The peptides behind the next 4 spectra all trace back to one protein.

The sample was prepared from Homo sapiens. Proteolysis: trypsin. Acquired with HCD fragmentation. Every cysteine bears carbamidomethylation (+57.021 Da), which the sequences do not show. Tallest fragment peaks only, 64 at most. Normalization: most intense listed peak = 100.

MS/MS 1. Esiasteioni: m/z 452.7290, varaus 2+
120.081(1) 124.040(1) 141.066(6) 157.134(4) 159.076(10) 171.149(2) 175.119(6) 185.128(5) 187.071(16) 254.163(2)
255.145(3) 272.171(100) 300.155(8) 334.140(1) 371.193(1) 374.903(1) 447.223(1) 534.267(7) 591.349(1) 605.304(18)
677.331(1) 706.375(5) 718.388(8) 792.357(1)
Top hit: GEIAFDPR
P(correct): 99%
Fragment matches: 120.08 [immonium F], 157.13 [IA-CO internal], 159.08 [a2], 175.12 [y1], 185.13 [IA internal], 187.07 [b2], 254.16 [y2-H2O], 255.15 [y2-NH3], 272.17 [y2], 300.16 [b3], 334.14 [AFD internal], 371.19 [b4], 447.22 [IAFD internal], 534.27 [y4], 605.30 [y5], 718.39 [y6]

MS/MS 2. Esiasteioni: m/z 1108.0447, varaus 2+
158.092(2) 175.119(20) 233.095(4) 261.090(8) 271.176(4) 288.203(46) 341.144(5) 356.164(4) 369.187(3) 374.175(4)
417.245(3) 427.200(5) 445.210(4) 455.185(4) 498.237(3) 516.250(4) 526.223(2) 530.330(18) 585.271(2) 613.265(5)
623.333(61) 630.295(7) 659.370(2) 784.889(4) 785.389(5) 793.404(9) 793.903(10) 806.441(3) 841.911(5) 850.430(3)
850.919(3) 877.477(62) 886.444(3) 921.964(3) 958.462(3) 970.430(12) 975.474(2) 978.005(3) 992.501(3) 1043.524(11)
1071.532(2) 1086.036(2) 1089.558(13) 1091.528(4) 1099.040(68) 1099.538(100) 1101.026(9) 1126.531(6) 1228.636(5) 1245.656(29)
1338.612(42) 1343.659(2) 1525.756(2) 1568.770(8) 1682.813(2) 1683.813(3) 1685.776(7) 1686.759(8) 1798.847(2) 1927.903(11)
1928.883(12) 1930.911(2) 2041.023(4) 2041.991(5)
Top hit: EMLAANPQDRPDAFELELR
P(correct): 99%
Fragment matches: 158.09 [y1-NH3], 175.12 [y1], 233.10 [a2], 261.09 [b2], 271.18 [y2-NH3], 288.20 [y2], 341.14 [PQD internal], 356.16 [b3-H2O], 369.19 [DRP internal], 374.18 [b3], 417.25 [y3], 427.20 [b4-H2O], 445.21 [b4], 455.19 [NPQD internal], 498.24 [b5-H2O], 516.25 [b5], 530.33 [y4], 613.27 [b6-NH3], 623.33 [y10^2], 630.30 [b6], 659.37 [y5], 784.89 [y13-NH3^2], 785.39 [y13-NH3^2 M+1], 793.40 [y13^2], 793.90 [y13^2 M+1], 806.44 [y6], 841.91 [y14-NH3^2], 850.43 [y14^2], 877.48 [y7], 970.43 [b9], 975.47 [y8-NH3], 978.01 [y17^2], 992.50 [y8], 1043.52 [y18^2], 1089.56 [y9], 1099.04 [precursor-H2O^2], 1099.54 [precursor-NH3^2], 1126.53 [b10], 1228.64 [y10-NH3], 1245.66 [y10], 1338.61 [b12], 1343.66 [y11-NH3], 1568.77 [y13-NH3], 1682.81 [y14-NH3], 1683.81 [y14-NH3 M+1], 1798.85 [b16]

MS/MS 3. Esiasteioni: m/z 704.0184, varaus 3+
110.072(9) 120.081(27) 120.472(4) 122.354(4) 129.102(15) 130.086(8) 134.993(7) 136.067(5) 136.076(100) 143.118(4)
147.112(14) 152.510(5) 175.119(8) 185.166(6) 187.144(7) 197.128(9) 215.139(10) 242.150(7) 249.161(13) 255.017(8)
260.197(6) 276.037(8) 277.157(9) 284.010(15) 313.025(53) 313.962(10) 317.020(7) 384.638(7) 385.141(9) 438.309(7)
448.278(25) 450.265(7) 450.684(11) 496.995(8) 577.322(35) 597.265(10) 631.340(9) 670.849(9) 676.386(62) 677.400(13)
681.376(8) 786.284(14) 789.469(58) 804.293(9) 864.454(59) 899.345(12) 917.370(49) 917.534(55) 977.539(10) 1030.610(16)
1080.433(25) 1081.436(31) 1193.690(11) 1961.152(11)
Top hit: M(+15.99)SHGSNSSLYLQLVETSLK
P(correct): 99%
Fragment matches: 110.07 [immonium H], 129.10 [y1-H2O], 130.09 [y1-NH3], 136.08 [immonium Y], 147.11 [y1], 242.15 [LQ internal], 249.16 [LY-CO internal], 260.20 [y2], 277.16 [LY internal], 448.28 [y4], 450.27 [y8-H2O^2], 450.68 [b9-NH3^2], 577.32 [y5], 597.27 [b11^2], 676.39 [y6], 786.28 [b8-H2O], 789.47 [y7], 804.29 [b8], 917.37 [b9], 917.53 [y8], 1030.61 [y9], 1080.43 [b10], 1081.44 [b10 M+1]

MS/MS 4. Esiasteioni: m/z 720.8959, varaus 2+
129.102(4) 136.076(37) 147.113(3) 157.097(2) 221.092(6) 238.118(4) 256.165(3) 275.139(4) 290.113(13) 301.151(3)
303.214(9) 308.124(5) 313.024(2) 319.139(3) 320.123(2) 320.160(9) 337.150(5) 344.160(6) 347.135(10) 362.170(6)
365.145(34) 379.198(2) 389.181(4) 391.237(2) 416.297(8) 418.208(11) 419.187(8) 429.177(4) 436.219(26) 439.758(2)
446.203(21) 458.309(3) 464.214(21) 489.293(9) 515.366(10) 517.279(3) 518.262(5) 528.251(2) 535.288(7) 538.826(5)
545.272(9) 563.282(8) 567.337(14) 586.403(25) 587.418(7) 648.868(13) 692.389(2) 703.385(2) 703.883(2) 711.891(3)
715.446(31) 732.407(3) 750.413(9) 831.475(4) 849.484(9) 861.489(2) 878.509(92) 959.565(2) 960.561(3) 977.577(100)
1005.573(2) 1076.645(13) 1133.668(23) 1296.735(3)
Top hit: GSYGVVYEAVIRK
P(correct): 99%
Fragment matches: 129.10 [y1-H2O], 136.08 [immonium Y], 147.11 [y1], 157.10 [GV internal], 221.09 [YG internal], 256.17 [GVV internal], 290.11 [b3-H2O], 303.21 [y2], 308.12 [b3], 320.16 [YGV internal], 337.15 [a4], 347.14 [b4-H2O], 365.15 [b4], 416.30 [y3], 436.22 [a5], 439.76 [y7^2], 446.20 [b5-H2O], 464.21 [b5], 489.29 [y8^2], 515.37 [y4], 535.29 [a6], 538.83 [y9^2], 545.27 [b6-H2O], 563.28 [b6], 567.34 [y10^2], 586.40 [y5], 648.87 [y11^2], 692.39 [y12^2], 711.89 [precursor-H2O^2], 715.45 [y6], 861.49 [y7-NH3], 878.51 [y7], 959.57 [y8-H2O], 977.58 [y8], 1076.65 [y9], 1133.67 [y10], 1296.74 [y11]

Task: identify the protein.
Serine/threonine-protein kinase PDIK1L (PDIK1L, Q8N165).

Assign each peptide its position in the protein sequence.
GSYGVVYEAVIRK (17-29), MSHGSNSSLYLQLVETSLK (84-102), GEIAFDPR (103-110), EMLAANPQDRPDAFELELR (310-328).

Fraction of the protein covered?
Covered residues: 59/341 (17%).